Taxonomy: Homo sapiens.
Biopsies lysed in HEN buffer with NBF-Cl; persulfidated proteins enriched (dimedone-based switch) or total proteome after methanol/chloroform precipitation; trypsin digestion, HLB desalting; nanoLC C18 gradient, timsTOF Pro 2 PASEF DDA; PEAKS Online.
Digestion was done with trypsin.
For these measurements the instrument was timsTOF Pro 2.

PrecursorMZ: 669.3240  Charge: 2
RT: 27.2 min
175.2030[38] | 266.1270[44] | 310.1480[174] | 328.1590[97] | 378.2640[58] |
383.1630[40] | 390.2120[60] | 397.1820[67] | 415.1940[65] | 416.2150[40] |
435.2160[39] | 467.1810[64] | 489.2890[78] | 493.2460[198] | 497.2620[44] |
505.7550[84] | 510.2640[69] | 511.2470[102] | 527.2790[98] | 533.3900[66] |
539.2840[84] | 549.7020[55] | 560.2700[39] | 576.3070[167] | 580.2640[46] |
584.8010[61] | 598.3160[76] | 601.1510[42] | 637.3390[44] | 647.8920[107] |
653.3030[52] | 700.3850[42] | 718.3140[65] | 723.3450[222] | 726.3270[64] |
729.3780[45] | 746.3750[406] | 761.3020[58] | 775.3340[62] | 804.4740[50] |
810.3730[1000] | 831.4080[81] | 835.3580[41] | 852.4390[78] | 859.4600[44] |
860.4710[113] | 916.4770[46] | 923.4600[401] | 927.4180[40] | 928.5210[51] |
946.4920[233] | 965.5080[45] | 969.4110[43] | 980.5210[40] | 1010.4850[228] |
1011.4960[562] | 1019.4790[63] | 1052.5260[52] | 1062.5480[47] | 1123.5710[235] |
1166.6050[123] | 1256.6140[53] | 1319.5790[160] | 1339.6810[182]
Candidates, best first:
- GNK(+27.99)SISM(+15.99)SVAGSR, probability 80%
- (+27.99)-GNKSISM(+15.99)SVAGSR, probability 10%
Too few site-determining ions to place the modification firmly.
Identified fragments (top candidate): 310.1480 [b3-H2O], 328.1590 [b3], 390.2120 [y4], 397.1820 [b4-H2O], 415.1940 [b4], 505.7550 [y10²⁺], 510.2640 [b5-H2O], 511.2470 [b5-NH3], 576.3070 [y6], 723.3450 [y7], 746.3750 [y8-CH4SO], 810.3730 [y8], 859.4600 [y9-CH4SO], 923.4600 [y9], 946.4920 [y10-CH4SO], 1010.4850 [y10], 1019.4790 [b10], 1166.6050 [y11]